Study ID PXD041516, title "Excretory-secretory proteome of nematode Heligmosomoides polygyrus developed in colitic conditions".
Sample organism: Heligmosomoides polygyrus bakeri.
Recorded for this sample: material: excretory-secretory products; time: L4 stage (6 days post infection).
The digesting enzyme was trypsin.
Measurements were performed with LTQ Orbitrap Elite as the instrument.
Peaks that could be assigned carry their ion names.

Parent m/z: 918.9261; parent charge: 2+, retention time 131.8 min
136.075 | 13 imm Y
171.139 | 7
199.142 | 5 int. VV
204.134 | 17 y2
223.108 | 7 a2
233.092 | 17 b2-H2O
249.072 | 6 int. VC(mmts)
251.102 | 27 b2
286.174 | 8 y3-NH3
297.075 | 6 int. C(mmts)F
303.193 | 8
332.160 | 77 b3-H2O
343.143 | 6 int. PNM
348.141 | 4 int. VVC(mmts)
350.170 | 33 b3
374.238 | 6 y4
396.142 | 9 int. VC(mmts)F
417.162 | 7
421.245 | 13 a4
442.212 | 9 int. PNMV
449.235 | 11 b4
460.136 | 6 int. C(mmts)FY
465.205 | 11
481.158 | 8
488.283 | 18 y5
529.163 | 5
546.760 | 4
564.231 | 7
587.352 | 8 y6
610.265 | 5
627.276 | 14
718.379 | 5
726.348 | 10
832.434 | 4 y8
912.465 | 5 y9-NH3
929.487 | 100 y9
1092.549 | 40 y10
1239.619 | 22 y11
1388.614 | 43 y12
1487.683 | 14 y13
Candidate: YSVVC(mmts)FYPNMVNAVGK
Reliability: 99%
Not ruled out: none
Mods: methylthio (MMTS) blocking on C5; Formula: C83H125N19O22S3; Precursor error: -1.8 ppm; Bonds covered: 11 of 15; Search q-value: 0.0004; Protein match: Venom allergen/ancylostoma secreted protein-like 7 isoform 1 (G4XWX4); Residues: 181-196; Protein's organism: Heligmosomoides polygyrus; Residues the ladder does not order: Y1-S2, N9-M10, A13-V14, G15-K16